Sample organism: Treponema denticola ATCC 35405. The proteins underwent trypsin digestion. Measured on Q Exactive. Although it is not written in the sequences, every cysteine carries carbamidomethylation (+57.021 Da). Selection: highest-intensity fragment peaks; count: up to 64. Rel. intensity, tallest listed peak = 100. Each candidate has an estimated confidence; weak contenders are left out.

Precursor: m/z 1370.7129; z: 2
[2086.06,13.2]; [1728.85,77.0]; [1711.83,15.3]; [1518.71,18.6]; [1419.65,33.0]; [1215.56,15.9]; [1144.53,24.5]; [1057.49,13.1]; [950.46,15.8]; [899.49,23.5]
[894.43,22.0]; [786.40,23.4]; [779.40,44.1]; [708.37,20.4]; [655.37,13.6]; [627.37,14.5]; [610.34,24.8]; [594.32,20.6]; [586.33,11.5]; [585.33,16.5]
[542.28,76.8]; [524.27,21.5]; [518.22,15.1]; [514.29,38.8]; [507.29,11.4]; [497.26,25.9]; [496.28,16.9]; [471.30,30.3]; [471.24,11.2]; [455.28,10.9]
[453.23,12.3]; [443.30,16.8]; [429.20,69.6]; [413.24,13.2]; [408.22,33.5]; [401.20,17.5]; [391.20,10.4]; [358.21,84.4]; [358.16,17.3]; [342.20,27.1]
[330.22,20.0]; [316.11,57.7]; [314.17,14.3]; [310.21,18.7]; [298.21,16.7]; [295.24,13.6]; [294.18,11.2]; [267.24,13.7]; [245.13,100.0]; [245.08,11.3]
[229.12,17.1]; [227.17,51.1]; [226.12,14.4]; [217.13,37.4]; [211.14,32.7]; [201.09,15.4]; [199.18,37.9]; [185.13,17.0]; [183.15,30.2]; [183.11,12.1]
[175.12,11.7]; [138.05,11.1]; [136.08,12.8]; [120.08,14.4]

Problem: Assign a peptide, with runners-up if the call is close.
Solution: ILAEDLPFIPIVGFASYDANSVNFK (confidence 0.99)

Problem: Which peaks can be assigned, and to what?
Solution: {"294.18": "y2", "408.22": "y3", "507.29": "y4", "594.32": "y5", "708.37": "y6", "779.40": "y7", "894.43": "y8", "1057.49": "y9", "1144.53": "y10", "1215.56": "y11", "1419.65": "y13", "1518.71": "y14", "1728.85": "y16", "2086.06": "y19", "227.17": "b2", "298.21": "b3", "542.28": "b5", "655.37": "b6", "899.49": "b8", "391.20": "y3-NH3", "1711.83": "y16-NH3", "524.27": "b5-H2O", "199.18": "a2", "514.29": "a5", "627.37": "a6", "183.15": "int(LP-CO)", "185.13": "int(LA)", "201.09": "int(AE)", "211.14": "int(LP)", "217.13": "int(PF-CO)", "229.12": "int(DL)", "245.08": "int(ED)", "245.13": "int(PF)", "310.21": "int(PIV)", "314.17": "int(LAE)", "316.11": "int(AED)", "358.16": "int(EDL)", "358.21": "int(LPF)", "429.20": "int(LAED)", "471.30": "int(LPFI)", "585.33": "int(PIVGFA)", "120.08": "imm. F", "136.08": "imm. Y"}